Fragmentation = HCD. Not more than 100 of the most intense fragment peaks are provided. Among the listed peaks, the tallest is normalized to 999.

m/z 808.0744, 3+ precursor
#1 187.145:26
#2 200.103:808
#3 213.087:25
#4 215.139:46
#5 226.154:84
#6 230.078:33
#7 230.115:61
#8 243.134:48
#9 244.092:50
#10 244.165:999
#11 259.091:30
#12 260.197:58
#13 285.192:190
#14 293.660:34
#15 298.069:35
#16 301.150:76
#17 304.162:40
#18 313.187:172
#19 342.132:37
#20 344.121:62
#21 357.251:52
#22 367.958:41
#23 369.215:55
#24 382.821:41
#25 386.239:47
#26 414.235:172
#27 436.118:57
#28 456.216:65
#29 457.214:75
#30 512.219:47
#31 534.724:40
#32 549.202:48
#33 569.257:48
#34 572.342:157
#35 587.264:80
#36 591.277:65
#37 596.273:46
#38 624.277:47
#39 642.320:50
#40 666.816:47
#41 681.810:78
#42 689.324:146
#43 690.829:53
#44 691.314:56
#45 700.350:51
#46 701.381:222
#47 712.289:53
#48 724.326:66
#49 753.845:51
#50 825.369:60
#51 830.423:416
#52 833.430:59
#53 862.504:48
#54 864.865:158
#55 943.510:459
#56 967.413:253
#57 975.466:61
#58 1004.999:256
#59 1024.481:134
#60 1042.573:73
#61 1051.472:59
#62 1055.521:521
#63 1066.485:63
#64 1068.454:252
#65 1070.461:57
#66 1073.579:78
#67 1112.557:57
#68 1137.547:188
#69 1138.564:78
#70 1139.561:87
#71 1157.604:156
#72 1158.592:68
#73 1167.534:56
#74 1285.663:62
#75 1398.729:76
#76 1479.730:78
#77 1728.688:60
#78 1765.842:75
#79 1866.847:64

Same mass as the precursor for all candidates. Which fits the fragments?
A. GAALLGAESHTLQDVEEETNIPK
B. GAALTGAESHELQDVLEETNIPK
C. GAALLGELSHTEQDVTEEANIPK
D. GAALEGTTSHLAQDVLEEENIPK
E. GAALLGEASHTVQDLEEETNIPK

Option B, GAALTGAESHELQDVLEETNIPK.

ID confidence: 99%
Matched peaks: 244.165: y2, 357.251: y3, 572.342: y5, 701.381: y6, 830.423: y7, 943.510: y8, 1042.573: y9, 1157.604: y10, 1285.663: y11, 1398.729: y12, 1004.999: y18(2+), 1055.521: y19(2+), 200.103: b3, 313.187: b4, 414.235: b5, 1024.481: b11, 1137.547: b12, 690.829: b14(2+), 1479.730: b15, 1138.564: b22(2+), 226.154: y2-18, 681.810: b14-18(2+), 285.192: a4, 386.239: a5, 187.145: internal LT-28, 215.139: internal LT, 230.115: internal TGA, 243.134: internal EL, 244.092: internal QD, 259.091: internal EE